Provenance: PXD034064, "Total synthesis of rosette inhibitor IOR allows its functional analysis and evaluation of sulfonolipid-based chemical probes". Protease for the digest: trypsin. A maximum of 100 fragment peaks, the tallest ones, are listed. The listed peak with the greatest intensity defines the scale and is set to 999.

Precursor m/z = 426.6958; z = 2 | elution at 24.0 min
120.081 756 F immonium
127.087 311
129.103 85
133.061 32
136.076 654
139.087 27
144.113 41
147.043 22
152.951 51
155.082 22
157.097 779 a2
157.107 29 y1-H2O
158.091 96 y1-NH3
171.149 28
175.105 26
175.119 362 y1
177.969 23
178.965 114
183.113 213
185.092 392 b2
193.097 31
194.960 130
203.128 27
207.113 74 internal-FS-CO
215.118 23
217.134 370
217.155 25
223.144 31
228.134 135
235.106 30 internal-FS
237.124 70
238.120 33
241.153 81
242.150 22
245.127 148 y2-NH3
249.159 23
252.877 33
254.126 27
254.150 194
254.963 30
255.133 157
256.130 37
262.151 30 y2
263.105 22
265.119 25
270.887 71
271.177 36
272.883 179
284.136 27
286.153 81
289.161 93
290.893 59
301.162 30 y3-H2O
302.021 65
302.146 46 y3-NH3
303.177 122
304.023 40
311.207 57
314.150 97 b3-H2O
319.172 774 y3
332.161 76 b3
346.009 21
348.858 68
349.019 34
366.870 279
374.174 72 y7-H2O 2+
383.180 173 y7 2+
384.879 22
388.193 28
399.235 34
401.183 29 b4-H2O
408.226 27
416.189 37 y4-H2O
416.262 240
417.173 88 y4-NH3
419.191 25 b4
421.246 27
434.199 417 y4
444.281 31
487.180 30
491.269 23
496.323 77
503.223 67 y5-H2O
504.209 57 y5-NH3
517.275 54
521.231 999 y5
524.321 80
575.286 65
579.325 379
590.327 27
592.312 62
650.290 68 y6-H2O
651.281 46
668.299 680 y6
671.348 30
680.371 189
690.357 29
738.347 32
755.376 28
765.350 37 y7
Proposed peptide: SPFSN[+0.9840]GSR [99%]
Modifications: deamidation on N5
Theoretical neutral mass: 851.3773 Da
Precursor error: -0.4 ppm
Bond coverage: 7 of 7
Protein match: Cell envelope biogenesis protein OmpA (GCM10007049_12110, A0A918UMP6)
Organism: Echinicola pacifica
Stretches of unproven order: none